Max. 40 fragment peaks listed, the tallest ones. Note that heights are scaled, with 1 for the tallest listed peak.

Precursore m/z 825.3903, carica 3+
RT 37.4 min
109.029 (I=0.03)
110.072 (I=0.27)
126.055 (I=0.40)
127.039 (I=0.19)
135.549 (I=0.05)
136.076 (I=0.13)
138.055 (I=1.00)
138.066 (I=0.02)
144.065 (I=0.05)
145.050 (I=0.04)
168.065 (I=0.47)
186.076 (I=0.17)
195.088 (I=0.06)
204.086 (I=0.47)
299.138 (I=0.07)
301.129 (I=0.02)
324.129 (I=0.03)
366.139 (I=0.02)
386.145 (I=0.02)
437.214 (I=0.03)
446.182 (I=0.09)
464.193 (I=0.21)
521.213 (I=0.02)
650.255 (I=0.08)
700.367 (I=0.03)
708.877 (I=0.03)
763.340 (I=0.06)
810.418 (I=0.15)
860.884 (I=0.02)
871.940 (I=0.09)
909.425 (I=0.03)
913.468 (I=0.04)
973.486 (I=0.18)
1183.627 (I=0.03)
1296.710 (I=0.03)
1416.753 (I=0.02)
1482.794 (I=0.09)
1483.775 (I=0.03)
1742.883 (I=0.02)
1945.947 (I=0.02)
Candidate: YYHGELSYLN[Glycan:HexNAc2Hex2]VTRK via the M+1 peak (good)
Modifications: an N-glycan of composition HexNAc2Hex2 on N10; Elemental formula: C108H165N23O43; Theoretical neutral mass: 2472.1432 Da; Backbone bonds with an ion: 5 of 13; Order not shown by the fragments: S7-K14
Fragment annotation: 110.072 is immonium H; 136.076 is immonium Y; 138.055 is oxonium HexNAc fragment; 144.065 is oxonium HexNAc fragment; 168.065 is oxonium HexNAc-2H2O; 186.076 is oxonium HexNAc-H2O; 195.088 is internal-HG; 204.086 is oxonium HexNAc; 299.138 is a2+; 301.129 is internal-YH; 324.129 is internal-HGE; 366.139 is oxonium HexHexNAc; 437.214 is internal-HGEL; 446.182 is b3-H2O+; 464.193 is b3+; 521.213 is b4+; 650.255 is b5+; 700.367 is y12-NH3++; 708.877 is y12++; 763.340 is b6+; 871.940 is Y0++; 973.486 is Y1++; 1416.753 is y12+; 1742.883 is Y0+; 1945.947 is Y1+

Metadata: Organism: Mus musculus. Recorded for this sample: fraction: SAX fraction pH 3. Enzyme used for proteolysis: trypsin. The peptide ions were fragmented by HCD.